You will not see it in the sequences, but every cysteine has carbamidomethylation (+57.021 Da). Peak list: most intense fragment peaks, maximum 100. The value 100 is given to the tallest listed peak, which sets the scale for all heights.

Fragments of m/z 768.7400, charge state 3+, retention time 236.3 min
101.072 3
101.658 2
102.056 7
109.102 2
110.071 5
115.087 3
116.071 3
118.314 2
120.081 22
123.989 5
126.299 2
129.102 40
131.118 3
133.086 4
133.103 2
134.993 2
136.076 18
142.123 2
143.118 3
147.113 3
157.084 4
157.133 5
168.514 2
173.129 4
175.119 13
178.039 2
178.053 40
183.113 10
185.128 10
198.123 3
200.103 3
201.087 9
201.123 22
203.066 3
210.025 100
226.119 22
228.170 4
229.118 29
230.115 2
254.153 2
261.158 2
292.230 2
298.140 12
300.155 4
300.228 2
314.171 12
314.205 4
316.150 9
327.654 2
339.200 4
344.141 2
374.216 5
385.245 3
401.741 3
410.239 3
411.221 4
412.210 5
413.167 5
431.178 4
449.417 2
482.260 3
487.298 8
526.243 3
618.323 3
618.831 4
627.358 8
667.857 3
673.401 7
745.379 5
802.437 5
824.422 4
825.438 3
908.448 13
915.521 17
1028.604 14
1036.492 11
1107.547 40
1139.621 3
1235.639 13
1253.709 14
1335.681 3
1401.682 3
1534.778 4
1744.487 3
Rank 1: LDLDSIIAEVKAQYEEIAQR (99%)
Modifications: none
Chemical formula: C101H166N26O35
Calculated mass: 2303.2009 Da
Share of listed intensity explained: 35%
Residues whose order the peaks leave open: L1-D2, L3-I7, A8-E9, A18-Q19
Annotation: y1 (175.119), y3 (374.216), y4 (487.298), y6 (745.379), y7 (908.448), y8 (1036.492), y9 (1107.547), y10 (1235.639), y10(2+) (618.323), y11(2+) (667.857), y13 (1534.778), b2 (229.118), a2 (201.123), a3 (314.205), internal LDS-18 (298.140), internal AEV (300.155), internal IAE (314.171), internal LDS (316.150), internal SIIA (385.245), internal DLDS (431.178), Q immonium (101.072), E immonium (102.056), Y immonium (136.076), y10(2+) 13C (618.831)

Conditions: Origin (species): Homo sapiens. Conditions of this sample: material: peripheral blood mononuclear cells; treatment: untreated control; extract: cytoplasmic proteins; method: LC-MS/MS, Q Exactive. Peptide fragmentation: HCD.